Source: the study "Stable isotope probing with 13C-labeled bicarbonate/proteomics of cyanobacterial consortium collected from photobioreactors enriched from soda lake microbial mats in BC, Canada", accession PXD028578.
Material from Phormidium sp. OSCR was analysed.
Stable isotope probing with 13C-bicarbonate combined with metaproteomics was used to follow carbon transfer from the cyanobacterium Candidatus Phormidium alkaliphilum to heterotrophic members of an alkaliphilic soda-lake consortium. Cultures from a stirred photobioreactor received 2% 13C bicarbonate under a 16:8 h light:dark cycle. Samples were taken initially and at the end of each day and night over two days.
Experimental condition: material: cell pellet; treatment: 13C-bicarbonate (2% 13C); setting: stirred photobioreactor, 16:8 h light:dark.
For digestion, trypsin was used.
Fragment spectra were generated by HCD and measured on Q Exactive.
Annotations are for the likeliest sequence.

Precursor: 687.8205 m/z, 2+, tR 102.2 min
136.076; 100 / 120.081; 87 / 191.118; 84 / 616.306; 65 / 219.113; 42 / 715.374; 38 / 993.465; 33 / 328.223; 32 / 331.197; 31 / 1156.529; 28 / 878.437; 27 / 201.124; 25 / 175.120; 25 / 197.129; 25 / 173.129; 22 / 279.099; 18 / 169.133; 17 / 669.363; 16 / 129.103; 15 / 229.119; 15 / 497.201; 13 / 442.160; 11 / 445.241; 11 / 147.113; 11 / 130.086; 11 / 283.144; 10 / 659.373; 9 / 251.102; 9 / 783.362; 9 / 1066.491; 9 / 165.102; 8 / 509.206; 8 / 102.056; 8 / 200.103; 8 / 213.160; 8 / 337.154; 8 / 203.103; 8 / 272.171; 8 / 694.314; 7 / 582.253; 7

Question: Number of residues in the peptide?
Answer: It contains 12 residues.

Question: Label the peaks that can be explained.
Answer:
y1 147.11
y3 331.20
y4 445.24
y6 616.31
y7 715.37
y8 878.44
y9 993.47
y10 1156.53
b2 219.11
b4 497.20
y1-18 129.10
y1-17 130.09
a2 191.12
internal-YD-28 251.10
internal-YD 279.10
internal-YDY 442.16
imm(F) 120.08
imm(Y) 136.08

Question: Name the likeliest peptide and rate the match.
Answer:
1. AFYDYVGNNPSK, 99%

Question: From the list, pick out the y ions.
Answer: y1, y3, y4, y6, y7, y8, y9 and y10.

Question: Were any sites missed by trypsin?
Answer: Count: 0.

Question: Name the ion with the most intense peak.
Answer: Ion imm(Y) is the peak at m/z 136.076: the immonium ion of tyrosine.